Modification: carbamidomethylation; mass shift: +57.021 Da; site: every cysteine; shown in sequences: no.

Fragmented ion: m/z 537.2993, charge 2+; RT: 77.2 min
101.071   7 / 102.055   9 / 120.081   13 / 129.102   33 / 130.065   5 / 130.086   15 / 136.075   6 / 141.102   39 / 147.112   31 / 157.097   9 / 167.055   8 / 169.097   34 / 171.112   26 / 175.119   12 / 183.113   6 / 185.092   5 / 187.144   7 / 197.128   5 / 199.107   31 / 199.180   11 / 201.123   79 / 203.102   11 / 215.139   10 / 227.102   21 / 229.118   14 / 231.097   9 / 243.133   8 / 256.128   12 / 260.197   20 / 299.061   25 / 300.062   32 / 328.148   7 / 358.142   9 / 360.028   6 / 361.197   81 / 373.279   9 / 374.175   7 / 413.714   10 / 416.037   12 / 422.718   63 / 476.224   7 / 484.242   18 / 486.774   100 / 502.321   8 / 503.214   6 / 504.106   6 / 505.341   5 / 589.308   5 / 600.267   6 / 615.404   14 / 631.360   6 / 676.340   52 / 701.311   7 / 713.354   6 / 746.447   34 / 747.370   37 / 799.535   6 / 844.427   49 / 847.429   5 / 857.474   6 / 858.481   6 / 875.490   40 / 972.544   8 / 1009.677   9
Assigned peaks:
147.112,y1
260.197,y2
373.279,y3
502.321,y4
615.404,y5
746.447,y6
875.490,y7
972.544,y8
486.774,y8++
199.107,b2
328.148,b3
701.311,b6
129.102,y1-H2O
130.086,y1-NH3
857.474,y7-H2O
171.112,a2
358.142,internal PEM
374.175,internal EMI
503.214,internal EMIE
600.267,internal PEMIE
713.354,internal PEMIEI
102.055,immonium E
858.481,y7-H2O 13C
Ranking:
- TPEMIEILK	99%
Calculated monoisotopic mass: 1072.5838 Da; Precursor error: +0.2 ppm; Intensity explained: 36%; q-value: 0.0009; Order not fixed by the main ion series: none

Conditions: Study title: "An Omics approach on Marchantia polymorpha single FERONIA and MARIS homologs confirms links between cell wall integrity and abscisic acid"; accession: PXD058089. Derived from Marchantia polymorpha. Experimental condition: run type: fraction series; material: thallus with rhizoids; pooled conditions: Tak-1, Tak-2, Mpfer-1, Mpmri-1; extract: strong cation exchange fractionation; fraction: SCX fraction 7. Enzymatic digestion was performed using trypsin. Acquisition: HCD on Q Exactive Plus.